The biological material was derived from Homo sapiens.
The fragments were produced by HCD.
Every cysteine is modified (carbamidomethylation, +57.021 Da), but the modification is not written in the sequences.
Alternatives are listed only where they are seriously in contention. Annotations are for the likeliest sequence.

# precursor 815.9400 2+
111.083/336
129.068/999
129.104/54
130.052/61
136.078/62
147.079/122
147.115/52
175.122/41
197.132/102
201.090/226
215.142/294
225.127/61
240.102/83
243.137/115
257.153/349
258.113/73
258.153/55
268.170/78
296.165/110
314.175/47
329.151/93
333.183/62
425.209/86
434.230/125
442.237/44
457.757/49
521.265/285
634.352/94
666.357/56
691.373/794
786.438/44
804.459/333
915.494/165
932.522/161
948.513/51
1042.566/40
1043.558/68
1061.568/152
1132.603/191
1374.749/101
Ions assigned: y1 +K 147.115, y3 +GE 333.183, y4 +T 434.230, y5 +S 521.265, y6 +L 634.352, y7 +G 691.373, y8 +L 804.459, y9 +Q 932.522, y10 +E 1061.568, y11 +A 1132.603, y1-H2O 129.104, y2-H2O 258.153, y9-NH3 915.494, y9-H2O^2+ 457.757, y10-H2O 1043.558, ELA-H2O internal 296.165, ELA internal 314.175, AEQ internal 329.151, LAEQ internal 442.237
Best candidate: QKELAEQLGLSTGEK
Assignment confidence: 98%
Modifications: none | Formula: C69H119N19O26 | Calculated monoisotopic mass: 1629.8574 Da | Share of listed intensity explained: 46% | Backbone bonds with an ion: 10 of 14 | Source protein: Eukaryotic translation initiation factor 3 subunit G (EIF3G, O75821) | Protein's organism: Homo sapiens | Neutral mass: 1629.865 Da | Order not shown by the fragments: Q1-L4, G13-E14